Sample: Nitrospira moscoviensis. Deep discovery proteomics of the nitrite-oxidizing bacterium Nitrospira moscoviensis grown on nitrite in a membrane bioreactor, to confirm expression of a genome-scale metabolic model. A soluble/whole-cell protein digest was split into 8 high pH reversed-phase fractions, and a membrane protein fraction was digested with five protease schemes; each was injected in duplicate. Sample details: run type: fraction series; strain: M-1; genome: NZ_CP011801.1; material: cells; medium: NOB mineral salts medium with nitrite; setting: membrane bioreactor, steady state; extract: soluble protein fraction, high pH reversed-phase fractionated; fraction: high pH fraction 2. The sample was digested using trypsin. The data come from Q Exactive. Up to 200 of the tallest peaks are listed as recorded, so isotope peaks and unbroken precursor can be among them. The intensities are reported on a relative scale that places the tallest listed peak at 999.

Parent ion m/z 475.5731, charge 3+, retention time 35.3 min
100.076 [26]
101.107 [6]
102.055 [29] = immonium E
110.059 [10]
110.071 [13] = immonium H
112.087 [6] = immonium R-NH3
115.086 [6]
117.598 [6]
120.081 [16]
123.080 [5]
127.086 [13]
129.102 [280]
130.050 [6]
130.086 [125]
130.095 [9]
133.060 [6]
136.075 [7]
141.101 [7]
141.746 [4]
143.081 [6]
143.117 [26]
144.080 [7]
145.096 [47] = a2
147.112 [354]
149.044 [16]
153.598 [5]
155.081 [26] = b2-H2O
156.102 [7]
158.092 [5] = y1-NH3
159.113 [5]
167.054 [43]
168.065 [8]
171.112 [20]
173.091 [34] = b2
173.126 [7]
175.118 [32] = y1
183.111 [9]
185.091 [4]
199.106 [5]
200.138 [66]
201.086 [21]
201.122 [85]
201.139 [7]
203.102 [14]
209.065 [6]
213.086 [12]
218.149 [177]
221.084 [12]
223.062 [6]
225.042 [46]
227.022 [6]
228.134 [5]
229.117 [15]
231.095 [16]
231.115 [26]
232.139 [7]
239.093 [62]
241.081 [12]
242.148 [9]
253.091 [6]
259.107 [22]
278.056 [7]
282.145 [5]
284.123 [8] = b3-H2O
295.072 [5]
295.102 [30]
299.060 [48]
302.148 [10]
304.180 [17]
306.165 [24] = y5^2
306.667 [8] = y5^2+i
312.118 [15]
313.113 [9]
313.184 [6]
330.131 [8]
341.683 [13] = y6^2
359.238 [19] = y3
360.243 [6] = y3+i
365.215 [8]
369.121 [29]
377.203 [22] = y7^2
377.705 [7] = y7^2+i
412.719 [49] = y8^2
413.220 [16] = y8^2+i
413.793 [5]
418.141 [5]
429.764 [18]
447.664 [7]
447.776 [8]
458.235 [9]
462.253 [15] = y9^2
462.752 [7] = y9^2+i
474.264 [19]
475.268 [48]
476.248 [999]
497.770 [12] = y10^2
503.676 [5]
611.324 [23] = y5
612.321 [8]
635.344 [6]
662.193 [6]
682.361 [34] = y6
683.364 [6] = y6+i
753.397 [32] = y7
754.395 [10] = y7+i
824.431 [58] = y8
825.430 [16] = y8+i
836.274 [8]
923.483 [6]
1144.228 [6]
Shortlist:
1) ATEEAVAAAHDALR (confidence 0.99)
Mods: none
Formula: C59H97N19O22
Monoisotopic mass: 1423.7056 Da
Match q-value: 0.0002
Taxon: Nitrospira moscoviensis